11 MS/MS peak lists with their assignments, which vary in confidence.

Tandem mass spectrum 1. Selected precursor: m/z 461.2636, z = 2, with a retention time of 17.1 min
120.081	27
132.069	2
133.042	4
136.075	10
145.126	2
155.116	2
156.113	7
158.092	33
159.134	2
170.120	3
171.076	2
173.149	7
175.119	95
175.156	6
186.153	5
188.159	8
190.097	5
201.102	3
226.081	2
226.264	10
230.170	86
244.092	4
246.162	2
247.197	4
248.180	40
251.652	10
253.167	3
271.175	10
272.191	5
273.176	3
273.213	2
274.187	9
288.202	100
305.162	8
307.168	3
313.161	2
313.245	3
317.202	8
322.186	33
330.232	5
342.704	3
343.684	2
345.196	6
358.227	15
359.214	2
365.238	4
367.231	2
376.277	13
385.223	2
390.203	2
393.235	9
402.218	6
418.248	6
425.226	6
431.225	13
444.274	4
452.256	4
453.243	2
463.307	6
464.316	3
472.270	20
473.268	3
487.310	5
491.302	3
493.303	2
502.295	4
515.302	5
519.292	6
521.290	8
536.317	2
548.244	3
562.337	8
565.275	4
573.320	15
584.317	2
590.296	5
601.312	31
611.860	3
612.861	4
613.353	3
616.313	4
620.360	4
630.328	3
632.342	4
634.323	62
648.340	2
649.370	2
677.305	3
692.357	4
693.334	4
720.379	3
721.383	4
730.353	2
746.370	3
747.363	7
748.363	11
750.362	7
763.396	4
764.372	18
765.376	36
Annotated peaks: nothing assigned
Potential peptides: unidentified

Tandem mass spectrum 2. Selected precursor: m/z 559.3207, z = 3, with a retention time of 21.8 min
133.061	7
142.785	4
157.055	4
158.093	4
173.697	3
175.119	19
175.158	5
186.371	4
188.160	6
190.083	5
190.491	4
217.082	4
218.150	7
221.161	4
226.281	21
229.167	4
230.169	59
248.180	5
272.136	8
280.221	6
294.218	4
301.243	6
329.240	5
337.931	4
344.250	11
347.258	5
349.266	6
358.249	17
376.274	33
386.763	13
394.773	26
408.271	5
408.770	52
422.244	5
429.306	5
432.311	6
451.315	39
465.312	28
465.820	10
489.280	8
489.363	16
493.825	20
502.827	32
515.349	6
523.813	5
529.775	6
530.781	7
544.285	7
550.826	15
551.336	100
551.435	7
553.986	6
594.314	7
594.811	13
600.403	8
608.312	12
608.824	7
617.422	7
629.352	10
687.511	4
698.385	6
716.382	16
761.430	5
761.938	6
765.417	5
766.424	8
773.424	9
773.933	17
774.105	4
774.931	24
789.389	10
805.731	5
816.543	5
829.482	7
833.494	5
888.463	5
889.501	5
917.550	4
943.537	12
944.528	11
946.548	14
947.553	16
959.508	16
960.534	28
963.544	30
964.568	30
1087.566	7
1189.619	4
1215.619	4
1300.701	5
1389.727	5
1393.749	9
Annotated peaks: nothing assigned
Potential peptides: unidentified

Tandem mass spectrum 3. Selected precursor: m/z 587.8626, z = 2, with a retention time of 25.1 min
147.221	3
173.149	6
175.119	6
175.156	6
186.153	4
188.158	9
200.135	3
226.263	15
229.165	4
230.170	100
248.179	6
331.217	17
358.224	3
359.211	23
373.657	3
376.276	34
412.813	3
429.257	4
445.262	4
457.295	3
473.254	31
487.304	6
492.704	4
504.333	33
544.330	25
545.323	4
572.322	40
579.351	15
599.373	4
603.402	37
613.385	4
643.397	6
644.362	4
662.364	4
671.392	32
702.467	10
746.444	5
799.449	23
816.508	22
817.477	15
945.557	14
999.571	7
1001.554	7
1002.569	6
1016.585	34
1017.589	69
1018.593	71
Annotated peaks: nothing assigned
Potential peptides: unidentified

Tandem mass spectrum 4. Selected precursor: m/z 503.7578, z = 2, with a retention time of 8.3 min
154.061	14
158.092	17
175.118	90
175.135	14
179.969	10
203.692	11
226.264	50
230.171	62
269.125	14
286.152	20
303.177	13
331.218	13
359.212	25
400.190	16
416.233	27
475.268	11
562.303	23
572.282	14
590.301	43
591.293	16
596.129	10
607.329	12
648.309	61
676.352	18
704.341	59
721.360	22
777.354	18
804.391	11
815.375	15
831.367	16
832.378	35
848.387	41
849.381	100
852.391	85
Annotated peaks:
ion	m/z
y1-NH3	158.092
y1	175.118
intact tag	230.171
y2-NH3	286.152
y2	303.177
a1	331.218
b1	359.212
y3-NH3	400.190
b2	416.233
a3	475.268
a4	562.303
b4-H2O	572.282
b4	590.301
y5	591.293
y6	648.309
b5	704.341
b6-NH3	815.375
Potential peptides:
1) (+229.16)-EGSSNQR	likely

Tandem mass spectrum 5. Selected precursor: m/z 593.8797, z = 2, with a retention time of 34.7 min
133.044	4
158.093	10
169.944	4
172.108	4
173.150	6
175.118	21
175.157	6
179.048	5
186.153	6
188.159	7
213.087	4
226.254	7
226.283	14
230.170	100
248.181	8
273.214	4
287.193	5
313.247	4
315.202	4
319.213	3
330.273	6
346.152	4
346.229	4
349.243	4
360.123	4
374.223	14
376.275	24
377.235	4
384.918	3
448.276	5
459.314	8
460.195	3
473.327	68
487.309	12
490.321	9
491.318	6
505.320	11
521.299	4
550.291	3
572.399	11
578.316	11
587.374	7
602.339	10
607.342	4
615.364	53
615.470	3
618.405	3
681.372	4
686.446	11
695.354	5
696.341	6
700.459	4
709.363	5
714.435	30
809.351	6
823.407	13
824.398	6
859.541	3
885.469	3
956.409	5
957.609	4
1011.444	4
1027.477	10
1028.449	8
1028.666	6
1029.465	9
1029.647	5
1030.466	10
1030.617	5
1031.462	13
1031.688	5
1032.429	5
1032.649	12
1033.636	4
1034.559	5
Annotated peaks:
ion	m/z
intact tag	230.170
b1	287.193
a2	346.229
b2	374.223
y1	376.275
a3	459.314
y2	473.327
b3	487.309
y3	572.399
a4	587.374
b4	615.364
y4	700.459
b5	714.435
Potential peptides:
1) (+229.16)-GSIQVPK(+229.16)	very likely
Molecular formula: C48[13C]8H97N11[15N]2O14
Precursor error: -3.2 ppm

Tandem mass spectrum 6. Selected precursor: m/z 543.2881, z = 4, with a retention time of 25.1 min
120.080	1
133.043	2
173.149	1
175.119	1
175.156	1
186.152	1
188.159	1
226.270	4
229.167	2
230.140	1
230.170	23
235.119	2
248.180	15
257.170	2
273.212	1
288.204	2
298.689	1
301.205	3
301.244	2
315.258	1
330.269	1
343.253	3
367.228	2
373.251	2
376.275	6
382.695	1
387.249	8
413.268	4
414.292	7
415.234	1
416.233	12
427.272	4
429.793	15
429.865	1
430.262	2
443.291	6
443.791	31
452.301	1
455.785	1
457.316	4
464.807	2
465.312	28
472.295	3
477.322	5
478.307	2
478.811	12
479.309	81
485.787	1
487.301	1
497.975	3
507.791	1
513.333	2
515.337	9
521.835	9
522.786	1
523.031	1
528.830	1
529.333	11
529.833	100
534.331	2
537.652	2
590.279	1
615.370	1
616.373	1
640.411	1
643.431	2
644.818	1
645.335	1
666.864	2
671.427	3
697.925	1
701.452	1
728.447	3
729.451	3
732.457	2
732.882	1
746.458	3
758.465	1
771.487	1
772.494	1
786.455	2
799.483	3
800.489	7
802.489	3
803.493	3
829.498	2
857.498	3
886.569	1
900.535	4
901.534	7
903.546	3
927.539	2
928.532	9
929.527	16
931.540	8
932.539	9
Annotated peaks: nothing assigned
Potential peptides: unknown

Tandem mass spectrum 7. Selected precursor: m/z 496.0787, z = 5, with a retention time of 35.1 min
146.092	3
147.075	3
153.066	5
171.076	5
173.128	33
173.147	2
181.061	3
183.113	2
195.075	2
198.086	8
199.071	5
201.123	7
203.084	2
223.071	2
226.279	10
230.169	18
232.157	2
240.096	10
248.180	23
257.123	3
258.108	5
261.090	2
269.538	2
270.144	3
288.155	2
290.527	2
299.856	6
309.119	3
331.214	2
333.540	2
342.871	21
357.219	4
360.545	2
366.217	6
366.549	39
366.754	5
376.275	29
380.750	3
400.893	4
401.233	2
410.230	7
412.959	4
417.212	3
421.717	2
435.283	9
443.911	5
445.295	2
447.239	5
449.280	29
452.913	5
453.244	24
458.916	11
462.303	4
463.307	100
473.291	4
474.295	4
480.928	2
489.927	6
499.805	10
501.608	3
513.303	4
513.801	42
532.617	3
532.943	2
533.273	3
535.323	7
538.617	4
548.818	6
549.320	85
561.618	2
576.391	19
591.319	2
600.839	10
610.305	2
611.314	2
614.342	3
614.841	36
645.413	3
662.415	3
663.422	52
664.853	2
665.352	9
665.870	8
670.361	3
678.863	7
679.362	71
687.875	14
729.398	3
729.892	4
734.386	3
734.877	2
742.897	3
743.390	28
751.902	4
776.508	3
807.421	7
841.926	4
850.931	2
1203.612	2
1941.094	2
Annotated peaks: nothing assigned
Potential peptides: no peptide assigned

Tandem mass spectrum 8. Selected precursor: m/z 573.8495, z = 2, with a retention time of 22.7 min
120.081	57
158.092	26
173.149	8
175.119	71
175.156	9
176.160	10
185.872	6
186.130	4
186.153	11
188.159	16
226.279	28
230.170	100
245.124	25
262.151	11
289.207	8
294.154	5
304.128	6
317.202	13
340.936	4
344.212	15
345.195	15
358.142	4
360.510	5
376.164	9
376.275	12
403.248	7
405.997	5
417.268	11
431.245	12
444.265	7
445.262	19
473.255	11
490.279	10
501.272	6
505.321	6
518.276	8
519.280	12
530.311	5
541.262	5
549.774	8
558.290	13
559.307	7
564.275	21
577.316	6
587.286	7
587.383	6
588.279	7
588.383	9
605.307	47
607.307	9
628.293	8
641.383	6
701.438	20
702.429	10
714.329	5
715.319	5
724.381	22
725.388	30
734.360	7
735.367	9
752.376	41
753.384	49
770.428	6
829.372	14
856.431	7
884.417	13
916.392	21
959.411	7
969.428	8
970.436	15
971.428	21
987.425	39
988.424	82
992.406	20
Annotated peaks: nothing assigned
Potential peptides: none found

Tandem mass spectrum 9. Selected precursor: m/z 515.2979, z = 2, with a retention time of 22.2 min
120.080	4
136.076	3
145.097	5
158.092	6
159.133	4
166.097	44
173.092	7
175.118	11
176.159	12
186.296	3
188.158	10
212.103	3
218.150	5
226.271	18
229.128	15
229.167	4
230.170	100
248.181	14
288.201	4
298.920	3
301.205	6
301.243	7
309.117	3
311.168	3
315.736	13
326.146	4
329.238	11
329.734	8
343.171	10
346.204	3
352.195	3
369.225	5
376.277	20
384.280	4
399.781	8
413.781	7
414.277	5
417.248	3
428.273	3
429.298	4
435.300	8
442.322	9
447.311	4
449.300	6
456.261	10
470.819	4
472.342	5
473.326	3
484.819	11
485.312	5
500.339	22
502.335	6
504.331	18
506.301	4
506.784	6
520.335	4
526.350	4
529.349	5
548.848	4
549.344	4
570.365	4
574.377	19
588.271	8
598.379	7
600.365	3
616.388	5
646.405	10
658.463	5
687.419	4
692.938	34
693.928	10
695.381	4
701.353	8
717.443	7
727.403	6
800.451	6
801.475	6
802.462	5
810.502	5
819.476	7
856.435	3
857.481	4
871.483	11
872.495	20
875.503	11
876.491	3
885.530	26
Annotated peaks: nothing assigned
Potential peptides: unassigned

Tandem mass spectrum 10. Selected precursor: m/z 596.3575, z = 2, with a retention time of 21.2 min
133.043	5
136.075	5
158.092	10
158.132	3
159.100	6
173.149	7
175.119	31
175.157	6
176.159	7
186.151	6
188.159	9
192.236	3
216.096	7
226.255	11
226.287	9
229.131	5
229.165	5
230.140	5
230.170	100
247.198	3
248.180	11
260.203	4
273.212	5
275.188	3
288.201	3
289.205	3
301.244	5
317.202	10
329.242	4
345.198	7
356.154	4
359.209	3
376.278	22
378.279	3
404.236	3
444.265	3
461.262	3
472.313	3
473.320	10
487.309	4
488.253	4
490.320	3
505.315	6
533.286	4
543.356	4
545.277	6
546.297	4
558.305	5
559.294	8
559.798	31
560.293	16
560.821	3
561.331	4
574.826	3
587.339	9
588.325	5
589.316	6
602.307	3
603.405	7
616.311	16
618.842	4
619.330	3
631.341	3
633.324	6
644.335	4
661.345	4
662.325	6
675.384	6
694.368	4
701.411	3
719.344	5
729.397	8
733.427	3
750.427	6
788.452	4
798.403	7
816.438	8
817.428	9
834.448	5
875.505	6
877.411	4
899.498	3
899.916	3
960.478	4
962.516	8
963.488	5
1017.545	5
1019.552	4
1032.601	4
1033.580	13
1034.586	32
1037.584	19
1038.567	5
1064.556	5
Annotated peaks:
ion	m/z
intact tag	230.170
a1	289.205
b1	317.202
y1	376.278
b2	404.236
b3	461.262
y2	490.320
b4	589.316
y3	603.405
a6	788.452
b6	816.438
Potential peptides:
1) (+229.16)-SSGQLNK(+229.16)	likely

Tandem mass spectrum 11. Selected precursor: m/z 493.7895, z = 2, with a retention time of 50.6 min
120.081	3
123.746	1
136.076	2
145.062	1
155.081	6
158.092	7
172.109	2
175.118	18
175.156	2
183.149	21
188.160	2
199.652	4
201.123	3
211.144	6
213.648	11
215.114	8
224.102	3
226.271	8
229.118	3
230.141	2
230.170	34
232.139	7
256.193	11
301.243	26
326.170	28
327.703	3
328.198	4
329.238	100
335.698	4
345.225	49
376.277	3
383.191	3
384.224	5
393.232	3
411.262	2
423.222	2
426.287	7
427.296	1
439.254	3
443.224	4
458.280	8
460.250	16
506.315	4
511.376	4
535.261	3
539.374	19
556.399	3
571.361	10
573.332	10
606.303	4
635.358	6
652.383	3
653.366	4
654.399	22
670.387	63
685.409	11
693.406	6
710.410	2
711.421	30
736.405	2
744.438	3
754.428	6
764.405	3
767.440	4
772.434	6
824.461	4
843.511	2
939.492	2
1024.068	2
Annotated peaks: nothing assigned
Potential peptides: no reliable match

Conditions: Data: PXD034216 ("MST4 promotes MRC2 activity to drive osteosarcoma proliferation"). Material from Homo sapiens was analysed. Conditions of this sample: strain: SaOS-2; material: osteosarcoma cells; tmt mix: MST4 overexpression and empty vector control, three replicates each. Proteolysis: trypsin. Tandem mass spectra were obtained on Orbitrap Fusion by means of HCD fragmentation.